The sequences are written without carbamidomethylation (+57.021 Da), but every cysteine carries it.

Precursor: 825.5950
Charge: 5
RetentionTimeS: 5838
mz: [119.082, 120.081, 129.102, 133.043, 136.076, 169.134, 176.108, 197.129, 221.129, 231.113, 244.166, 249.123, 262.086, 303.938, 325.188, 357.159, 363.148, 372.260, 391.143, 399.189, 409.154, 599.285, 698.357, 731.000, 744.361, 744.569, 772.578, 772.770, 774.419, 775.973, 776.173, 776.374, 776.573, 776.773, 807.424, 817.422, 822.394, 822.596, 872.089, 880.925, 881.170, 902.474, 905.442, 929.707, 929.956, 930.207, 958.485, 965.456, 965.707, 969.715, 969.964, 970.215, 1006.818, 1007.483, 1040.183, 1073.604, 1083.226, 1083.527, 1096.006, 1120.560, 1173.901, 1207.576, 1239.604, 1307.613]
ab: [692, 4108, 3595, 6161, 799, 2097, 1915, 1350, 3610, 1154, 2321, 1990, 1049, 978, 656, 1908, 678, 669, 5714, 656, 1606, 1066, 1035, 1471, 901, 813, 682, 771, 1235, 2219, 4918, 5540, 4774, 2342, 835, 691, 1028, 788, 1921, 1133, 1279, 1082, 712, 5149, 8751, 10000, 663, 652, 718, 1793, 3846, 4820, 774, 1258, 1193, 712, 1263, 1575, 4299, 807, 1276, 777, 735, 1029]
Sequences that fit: {"FTCPVCLEVFEKPVQVPCGHVFCSACLQECLKPK": "very likely"}
Modifications: only the fixed ones
Elemental formula: C181H283N47O51S6
Theoretical neutral mass: 4122.9320 Da
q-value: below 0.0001
Species: Mus musculus
Neutral mass: 4122.939 Da
Ion assignments: imm F at 120.081; y1-H2O at 129.102; imm C(cam) at 133.043; a2 at 221.129; b2-H2O at 231.113; y2 at 244.166; b2 at 249.123; int PVQ at 325.188; int CPV at 357.159; y3 at 372.260; b3-H2O at 391.143; b3 at 409.154; int PVCLE at 599.285; int PVCLEV at 698.357; y18^3 at 731.000; y6 at 774.419; y32^5 at 775.973; y32^5 13C at 776.173; y32^5 13C2 at 776.374; y32^5 13C3 at 776.573; y22^3 at 872.089; y7 at 902.474; y15-H2O^2 at 929.956; b16-H2O^2 at 958.485; y25^3 at 1006.818; b17-NH3^2 at 1007.483; b18^2 at 1096.006; y28^3 at 1120.560; y29^3 at 1173.901; y22^2 at 1307.613

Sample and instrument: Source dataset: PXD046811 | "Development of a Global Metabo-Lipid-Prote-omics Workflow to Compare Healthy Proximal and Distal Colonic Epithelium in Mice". This one is from Mus musculus. Experimental condition: genotype: wild type; health: healthy. The protease used was trypsin. Data were collected with HCD fragmentation on Q Exactive HF-X.